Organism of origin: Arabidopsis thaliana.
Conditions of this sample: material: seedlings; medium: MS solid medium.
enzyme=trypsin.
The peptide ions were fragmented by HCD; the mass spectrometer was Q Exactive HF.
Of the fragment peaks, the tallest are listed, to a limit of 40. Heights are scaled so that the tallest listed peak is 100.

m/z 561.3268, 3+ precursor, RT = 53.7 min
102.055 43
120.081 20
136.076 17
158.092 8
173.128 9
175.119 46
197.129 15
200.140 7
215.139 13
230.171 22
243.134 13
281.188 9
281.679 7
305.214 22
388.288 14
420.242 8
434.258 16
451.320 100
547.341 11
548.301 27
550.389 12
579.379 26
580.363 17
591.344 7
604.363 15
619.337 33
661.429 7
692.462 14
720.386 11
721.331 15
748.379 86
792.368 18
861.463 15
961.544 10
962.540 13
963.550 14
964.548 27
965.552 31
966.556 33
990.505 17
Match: [TMTpro]-ENAELELQK[TMTpro]
Probability: 0.99
Lower-ranked matches: none
Theoretical neutral mass: 1680.9543 Da
Share of listed intensity explained: 53%
Source protein: Trans-Golgi network-localized SYP41-interacting protein 1 (TNO1, F4I9A2)
Location: 909-917
Neutral mass: 1680.959 Da
Order taken from the database: none
Annotated peaks: 451.32 is y1 | 748.38 is b4 | 102.06 is imm(E) | 619.34 is b3 | 548.30 is b2 | 579.38 is y2 | 305.21 is cleaved tag | 990.51 is b6 | 434.26 is b1 | 861.46 is b5 | 692.46 is y3 | 215.14 is internal EL-CO | 243.13 is internal EL | 720.39 is a4 | 281.68 is y2-NH3++ | 591.34 is a3